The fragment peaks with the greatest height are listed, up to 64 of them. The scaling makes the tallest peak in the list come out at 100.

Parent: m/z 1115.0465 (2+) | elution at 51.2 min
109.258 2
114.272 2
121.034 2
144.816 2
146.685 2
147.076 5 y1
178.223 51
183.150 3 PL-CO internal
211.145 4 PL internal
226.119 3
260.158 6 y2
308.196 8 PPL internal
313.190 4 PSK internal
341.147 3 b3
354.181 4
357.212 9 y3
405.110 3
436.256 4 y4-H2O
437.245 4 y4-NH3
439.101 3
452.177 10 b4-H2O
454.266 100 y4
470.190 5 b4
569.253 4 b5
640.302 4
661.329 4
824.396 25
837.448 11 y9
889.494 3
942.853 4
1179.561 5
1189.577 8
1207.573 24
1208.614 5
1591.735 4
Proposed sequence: (pyro)-QQTEVPSKGGSFYPGGTAPPLQ (90%)
Modified residues: cyclisation to pyroglutamate on the N-terminus
Elemental formula: C100H149N25O33
Theoretical neutral mass: 2228.0750 Da
Error: +1.6 ppm
Intensity explained: 53%
Cleavages seen: 8 of 21
Stretches of unproven order: Q1-T3, P6-Y13, P14-A18

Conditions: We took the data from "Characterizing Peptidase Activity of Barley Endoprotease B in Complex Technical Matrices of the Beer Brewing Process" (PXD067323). The study's record names Hordeum vulgare subsp. vulgare and Komagataella phaffii. The samples were not digested with a protease. Run on Orbitrap Fusion Lumos, fragmented with HCD.